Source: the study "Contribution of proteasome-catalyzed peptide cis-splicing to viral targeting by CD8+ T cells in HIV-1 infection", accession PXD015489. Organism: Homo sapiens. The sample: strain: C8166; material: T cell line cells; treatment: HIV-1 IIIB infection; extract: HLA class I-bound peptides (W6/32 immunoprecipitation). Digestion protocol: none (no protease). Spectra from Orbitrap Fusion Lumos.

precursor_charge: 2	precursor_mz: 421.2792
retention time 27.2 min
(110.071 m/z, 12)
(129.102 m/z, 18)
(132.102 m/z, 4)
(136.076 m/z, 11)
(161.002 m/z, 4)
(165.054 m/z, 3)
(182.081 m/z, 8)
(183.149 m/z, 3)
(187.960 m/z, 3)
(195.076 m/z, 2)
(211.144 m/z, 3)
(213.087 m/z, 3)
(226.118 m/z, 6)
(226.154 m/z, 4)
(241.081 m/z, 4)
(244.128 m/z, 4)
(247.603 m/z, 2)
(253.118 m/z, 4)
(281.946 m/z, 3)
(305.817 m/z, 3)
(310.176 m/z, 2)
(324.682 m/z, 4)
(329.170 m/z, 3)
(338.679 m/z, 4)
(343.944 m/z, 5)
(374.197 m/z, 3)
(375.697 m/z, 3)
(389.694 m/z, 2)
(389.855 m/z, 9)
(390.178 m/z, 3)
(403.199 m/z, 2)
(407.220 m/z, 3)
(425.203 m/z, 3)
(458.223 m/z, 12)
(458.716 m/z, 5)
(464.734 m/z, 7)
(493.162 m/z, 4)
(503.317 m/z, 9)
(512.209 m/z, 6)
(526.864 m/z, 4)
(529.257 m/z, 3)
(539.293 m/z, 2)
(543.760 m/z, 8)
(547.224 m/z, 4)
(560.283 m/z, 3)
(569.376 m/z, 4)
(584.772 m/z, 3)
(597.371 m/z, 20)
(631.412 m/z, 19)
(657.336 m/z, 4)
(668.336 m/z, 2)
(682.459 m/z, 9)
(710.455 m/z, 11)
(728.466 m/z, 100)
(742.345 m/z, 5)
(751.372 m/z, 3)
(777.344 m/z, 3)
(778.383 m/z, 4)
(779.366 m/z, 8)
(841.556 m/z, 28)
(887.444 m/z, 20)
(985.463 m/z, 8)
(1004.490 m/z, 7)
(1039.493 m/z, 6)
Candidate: LPKGKSVL [95%]
PTMs: none
Elemental formula: C39H72N10O10
Intensity explained: 37%
Cleavages seen: 4 of 7
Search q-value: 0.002
Protein: Anaphase-promoting complex subunit 1 (ANAPC1, Q9H1A4)
Protein positions: 992-999
Organism: Homo sapiens
Observed mass: 840.544 Da
Order taken from the database: G4-V7
Assigned peaks: y7 728.466 | internal-PKGKSV 597.371 | y6 631.412 | b7 710.455 | y5 503.317 | a7 682.459 | y1 132.102 | a2 183.149 | b2 211.144